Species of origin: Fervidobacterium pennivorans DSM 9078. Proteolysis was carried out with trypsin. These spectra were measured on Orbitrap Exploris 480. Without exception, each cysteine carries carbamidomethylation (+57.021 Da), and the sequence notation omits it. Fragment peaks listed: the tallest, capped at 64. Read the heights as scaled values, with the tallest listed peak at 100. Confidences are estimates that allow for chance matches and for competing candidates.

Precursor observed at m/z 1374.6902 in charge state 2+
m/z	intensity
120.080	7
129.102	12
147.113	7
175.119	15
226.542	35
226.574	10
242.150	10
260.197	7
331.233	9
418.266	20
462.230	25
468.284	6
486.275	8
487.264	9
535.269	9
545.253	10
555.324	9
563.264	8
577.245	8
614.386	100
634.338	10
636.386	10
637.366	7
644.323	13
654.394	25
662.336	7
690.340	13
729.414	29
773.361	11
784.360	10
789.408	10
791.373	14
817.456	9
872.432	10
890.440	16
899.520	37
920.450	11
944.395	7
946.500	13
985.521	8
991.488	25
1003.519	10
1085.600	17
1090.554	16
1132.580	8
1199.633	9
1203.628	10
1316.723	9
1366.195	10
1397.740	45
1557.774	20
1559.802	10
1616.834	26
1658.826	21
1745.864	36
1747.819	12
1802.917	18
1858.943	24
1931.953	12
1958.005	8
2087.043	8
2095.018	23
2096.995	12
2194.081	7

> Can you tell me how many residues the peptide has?
The peptide has 26 residues.

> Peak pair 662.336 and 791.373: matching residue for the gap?
The observed gap, 129.037, agrees with the residue mass of glutamate (E), 129.043.

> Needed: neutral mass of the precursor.
(m/z − 1.00728) × 2 = 2747.366 Da.

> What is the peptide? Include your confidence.
1. GLGFGMVEVLSTCPTNWGIDPVSALK [99%]

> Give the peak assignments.
immonium F (120.08), y1-H2O (129.10), y1 (147.11), y2 (260.20), y3 (331.23), y4 (418.27), internal-PVSAL (468.28), a6 (535.27), b6-H2O (545.25), b6 (563.26), y6 (614.39), a7 (634.34), b7-H2O (644.32), b7 (662.34), y7 (729.41), b8-H2O (773.36), b8 (791.37), b9-H2O (872.43), b9 (890.44), y9 (899.52), b10-H2O (985.52), b10 (1003.52), y10 (1085.60), b11 (1090.55), y11 (1199.63), y13 (1397.74), y14 (1557.77), y15 (1658.83), y16 (1745.86), y17 (1858.94), y18 (1958.01), y19 (2087.04)

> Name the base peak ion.
For m/z 614.386, the assignment is y6: the last 6 residues (PVSALK), charge 1+.

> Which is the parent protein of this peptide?
2-oxoacid:ferredoxin oxidoreductase, beta subunit (Ferpe_0350, H9UAE8), residues 203 to 228.

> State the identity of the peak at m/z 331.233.
m/z 331.233 = y3; the last 3 residues (ALK), charge 1+.

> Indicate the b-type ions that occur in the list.
b6, b7, b8, b9, b10 and b11.